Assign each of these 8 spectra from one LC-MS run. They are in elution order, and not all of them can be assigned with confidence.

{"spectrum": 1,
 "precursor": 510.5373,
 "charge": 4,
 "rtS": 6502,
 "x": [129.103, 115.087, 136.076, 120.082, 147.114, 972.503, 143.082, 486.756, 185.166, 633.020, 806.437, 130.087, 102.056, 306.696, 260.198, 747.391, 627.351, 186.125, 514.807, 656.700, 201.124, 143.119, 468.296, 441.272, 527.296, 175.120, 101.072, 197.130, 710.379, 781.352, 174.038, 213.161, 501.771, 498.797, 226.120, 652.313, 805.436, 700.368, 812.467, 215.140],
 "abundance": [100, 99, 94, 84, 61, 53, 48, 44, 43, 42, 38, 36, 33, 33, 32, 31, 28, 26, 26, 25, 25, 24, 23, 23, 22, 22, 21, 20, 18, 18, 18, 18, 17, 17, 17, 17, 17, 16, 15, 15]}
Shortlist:
1. AAIRDIEGKLPQTEQELK: 0.90
Identified fragments: y1 +K 147.114 | y2 +L 260.198 | y6 747.391 | y8 +PQ 972.503 | y8^2 486.756 | y16^3 633.020 | y17^3 +A 656.700 | b2 +AA 143.082 | b5 +IRD 527.296 | y1-H2O 129.103 | y1-NH3 130.087 | y14-H2O^2 805.436 | a2 115.087 | internal GK 186.125 | internal PQ 226.120 | immonium Q 101.072 | immonium E 102.056

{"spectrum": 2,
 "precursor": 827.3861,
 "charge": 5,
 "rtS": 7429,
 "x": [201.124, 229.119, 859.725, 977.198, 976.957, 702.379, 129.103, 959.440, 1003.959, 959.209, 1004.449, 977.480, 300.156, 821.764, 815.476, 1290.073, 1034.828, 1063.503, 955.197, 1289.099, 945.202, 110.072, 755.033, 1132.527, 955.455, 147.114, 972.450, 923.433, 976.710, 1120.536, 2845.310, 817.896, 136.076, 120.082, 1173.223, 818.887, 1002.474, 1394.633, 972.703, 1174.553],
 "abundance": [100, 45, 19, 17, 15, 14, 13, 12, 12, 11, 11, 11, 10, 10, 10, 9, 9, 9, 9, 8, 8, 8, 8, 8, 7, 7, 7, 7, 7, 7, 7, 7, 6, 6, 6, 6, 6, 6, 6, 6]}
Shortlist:
1. DIAGSGDGTQ[Deamidated]EVSKPLPSEGSLAEADHTAHEEMEAHTTVK: 0.50
2. DIAGSGDGTQEVSKPLPSEGSLAEADHTAHEEMEAHTTVK isolated at M+1: 0.40
Either deamidation, or the instrument picked a heavier isotope.
Identified fragments (first sequence): y1 +K 147.114 | y10 1174.553 | y18^2 1003.959 | y21^2 +GSL 1132.527 | y24^2 +PSE 1289.099 | y24^3 859.725 | y31^3 1120.536 | y33^3 +GT 1173.223 | b2 +DI 229.119 | b3 +A 300.156 | y1-H2O 129.103 | y17-H2O^2 959.440 | b17-NH3^2 818.887 | b20-NH3^2 955.455 | a2 201.124 | immonium H 110.072

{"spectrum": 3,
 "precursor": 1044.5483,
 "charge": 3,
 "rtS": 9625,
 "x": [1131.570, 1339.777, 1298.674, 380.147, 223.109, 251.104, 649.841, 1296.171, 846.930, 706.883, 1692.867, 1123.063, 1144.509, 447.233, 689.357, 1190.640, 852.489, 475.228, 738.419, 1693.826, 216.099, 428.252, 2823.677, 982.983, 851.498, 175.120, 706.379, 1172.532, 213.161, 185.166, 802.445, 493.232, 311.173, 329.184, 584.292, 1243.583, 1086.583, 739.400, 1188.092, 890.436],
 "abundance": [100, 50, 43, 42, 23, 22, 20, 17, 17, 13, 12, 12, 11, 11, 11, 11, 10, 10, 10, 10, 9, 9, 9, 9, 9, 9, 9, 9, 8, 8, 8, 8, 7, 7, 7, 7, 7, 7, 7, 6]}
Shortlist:
1. LVNTLN[Deamidated]TIPSLGQSPGPVVVSNNSSAHGSQR: 0.60
2. LVNTLNTIPSLGQSPGPVVVSNNSSAHGSQR isolated at M+1: 0.30
Either deamidation, or the instrument picked a heavier isotope.
Identified fragments (first sequence): y1 +R 175.120 | y4 +GSQ 447.233 | y5 +H 584.292 | y11 1144.509 | y12 +V 1243.583 | y17^2 846.930 | y18^2 +S 890.436 | y20^2 +GQ 982.983 | y23^2 +PSL 1131.570 | b2 +LV 213.161 | b4 +NT 428.252 | y23-NH3^2 1123.063 | b7-H2O 739.400 | b8-H2O 852.489 | a2 185.166 | internal NT 216.099 | internal NTL-H2O 311.173 | internal NTL 329.184

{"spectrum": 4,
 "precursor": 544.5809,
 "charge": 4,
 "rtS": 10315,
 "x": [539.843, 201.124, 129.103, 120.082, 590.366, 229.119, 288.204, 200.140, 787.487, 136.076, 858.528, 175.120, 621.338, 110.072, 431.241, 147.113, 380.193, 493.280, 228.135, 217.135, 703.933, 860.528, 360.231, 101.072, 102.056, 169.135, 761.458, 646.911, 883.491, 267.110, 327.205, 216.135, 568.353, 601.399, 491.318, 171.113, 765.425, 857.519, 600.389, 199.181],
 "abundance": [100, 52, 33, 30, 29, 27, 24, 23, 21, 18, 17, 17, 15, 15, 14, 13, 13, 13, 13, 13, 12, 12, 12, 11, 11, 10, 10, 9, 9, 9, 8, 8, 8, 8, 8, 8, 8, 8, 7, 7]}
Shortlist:
1. LSKPTLENLTPVVLRPEIR: 0.90
Identified fragments: y1 +R 175.120 | y2 +I 288.204 | y8^2 491.318 | y9^2 +P 539.843 | y9^3 360.231 | y10^2 +T 590.366 | y11^2 +L 646.911 | y12^2 +N 703.933 | b2 +LS 201.124 | b8 883.491 | internal KPT 327.205 | immonium E 102.056

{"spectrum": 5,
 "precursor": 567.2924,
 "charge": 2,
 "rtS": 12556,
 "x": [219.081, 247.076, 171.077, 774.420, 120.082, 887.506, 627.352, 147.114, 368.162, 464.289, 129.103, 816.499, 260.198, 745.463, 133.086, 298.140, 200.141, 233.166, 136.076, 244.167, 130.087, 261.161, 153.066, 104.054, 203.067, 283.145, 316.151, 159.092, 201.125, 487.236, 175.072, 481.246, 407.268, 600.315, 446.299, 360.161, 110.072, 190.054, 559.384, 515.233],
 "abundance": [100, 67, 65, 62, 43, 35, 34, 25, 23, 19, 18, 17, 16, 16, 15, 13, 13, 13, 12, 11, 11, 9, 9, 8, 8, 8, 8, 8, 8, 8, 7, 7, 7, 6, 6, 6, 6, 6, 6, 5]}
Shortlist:
1. DMIFYGFLK: 0.99
Identified fragments: y1 +K 147.114 | y2 +L 260.198 | y3 +F 407.268 | y4 +G 464.289 | y5 +Y 627.352 | y6 +F 774.420 | y7 +I 887.506 | b2 +DM 247.076 | b3 +I 360.161 | y1-H2O 129.103 | y1-NH3 130.087 | a2 219.081 | internal IF-CO 233.166 | internal IF 261.161 | internal FYG 368.162 | internal IFYG 481.246 | internal FYGF 515.233 | immonium M 104.054 | immonium F 120.082 | immonium Y 136.076

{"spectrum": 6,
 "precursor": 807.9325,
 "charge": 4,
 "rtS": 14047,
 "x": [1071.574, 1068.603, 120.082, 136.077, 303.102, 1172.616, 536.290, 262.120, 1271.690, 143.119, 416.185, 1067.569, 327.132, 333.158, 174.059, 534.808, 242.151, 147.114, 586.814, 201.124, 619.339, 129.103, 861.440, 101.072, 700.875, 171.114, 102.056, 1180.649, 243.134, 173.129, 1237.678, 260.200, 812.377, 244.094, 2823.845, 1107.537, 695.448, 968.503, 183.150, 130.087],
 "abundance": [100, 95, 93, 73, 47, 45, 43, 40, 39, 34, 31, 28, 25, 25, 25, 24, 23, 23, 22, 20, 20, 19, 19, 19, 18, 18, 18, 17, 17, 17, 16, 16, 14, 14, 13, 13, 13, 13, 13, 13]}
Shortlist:
1. FNAVAAAHSVVLGYLQDTVVTPLTQQEDIK isolated at M+1: 0.70
2. FNAVAAAHSVVLGYLQ[Deamidated]DTVVTPLTQQEDIK: 0.20
Either deamidation, or the instrument picked a heavier isotope.
Identified fragments (first sequence): y1 +K 147.114 | y2 +I 260.200 | y7 861.440 | y9 +PL 1071.574 | y9^2 536.290 | y10 +T 1172.616 | y10^2 586.814 | y11 +V 1271.690 | b2 +FN 262.120 | b3 +A 333.158 | b10 968.503 | b11 +V 1067.569 | b12 +L 1180.649 | b13 +G 1237.678 | b13^2 619.339 | b14^2 +Y 700.875 | y1-H2O 129.103 | y1-NH3 130.087 | internal AV-CO 143.119 | internal AV 171.114 | internal TV-CO 173.129 | internal TV 201.124 | internal LQ 242.151 | internal QD 244.094 | immonium Q 101.072 | immonium E 102.056 | immonium F 120.082 | immonium Y 136.077

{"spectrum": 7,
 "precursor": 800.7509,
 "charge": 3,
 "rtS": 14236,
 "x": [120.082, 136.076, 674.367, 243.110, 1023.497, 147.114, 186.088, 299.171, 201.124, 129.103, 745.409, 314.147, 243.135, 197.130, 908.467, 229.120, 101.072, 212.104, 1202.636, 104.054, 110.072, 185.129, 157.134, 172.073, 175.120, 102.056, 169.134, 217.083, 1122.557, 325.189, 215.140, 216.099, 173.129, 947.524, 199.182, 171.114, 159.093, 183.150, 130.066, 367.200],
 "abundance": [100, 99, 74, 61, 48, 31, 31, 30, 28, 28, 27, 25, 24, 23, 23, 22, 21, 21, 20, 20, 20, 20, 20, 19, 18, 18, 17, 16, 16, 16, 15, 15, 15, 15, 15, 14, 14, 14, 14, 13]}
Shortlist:
1. NGAAPVLLDLANEVDYAPSLMAR: 0.90
Identified fragments: y1 +R 175.120 | y6 674.367 | y7 +A 745.409 | y8 +Y 908.467 | y9 +D 1023.497 | y10 +V 1122.557 | b2 +NG 172.073 | b3 +A 243.110 | b4 +A 314.147 | b10-NH3 947.524 | internal LA-CO 157.134 | internal PV-CO 169.134 | internal SL-CO 173.129 | internal LA 185.129 | internal AN 186.088 | internal PV 197.130 | internal SL 201.124 | internal LD 229.120 | internal LAN 299.171 | immonium E 102.056 | immonium M 104.054 | immonium Y 136.076

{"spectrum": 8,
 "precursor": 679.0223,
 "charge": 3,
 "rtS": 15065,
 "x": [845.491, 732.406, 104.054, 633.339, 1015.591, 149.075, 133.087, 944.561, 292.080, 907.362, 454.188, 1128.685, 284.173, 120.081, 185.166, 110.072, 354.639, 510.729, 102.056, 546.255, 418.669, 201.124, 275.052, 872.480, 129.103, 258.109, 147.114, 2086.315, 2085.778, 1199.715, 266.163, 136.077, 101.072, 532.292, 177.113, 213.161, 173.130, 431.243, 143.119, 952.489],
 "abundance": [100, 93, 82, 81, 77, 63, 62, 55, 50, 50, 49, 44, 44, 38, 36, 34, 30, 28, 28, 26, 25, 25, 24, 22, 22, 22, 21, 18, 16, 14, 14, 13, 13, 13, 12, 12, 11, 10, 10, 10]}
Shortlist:
1. MC[Carbamidomethyl]SSLEQALAVLVTTFHK: 0.99
Identified fragments: y1 +K 147.114 | y2 +H 284.173 | y3 +F 431.243 | y4 +T 532.292 | y5 +T 633.339 | y6 +V 732.406 | y7 +L 845.491 | y8 +V 944.561 | y9 +A 1015.591 | y10 +L 1128.685 | y11 +A 1199.715 | y16^2 872.480 | y17^2 +C[Carbamidomethyl] 952.489 | b2 +MC[Carbamidomethyl] 292.080 | b8 907.362 | y1-H2O 129.103 | y2-H2O 266.163 | internal SL-CO 173.130 | internal VL-CO 185.166 | internal SL 201.124 | internal VL 213.161 | internal EQ 258.109 | immonium Q 101.072 | immonium E 102.056 | immonium M 104.054 | immonium H 110.072 | immonium F 120.081

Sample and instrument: organism=Homo sapiens. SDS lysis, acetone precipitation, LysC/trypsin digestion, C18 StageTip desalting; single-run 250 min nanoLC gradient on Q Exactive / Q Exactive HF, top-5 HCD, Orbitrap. Experimental condition: material: cell line; clinical group: cervical cancer; strain: ME180C13. Digestion protease: trypsin. Precursor fragmentation: HCD.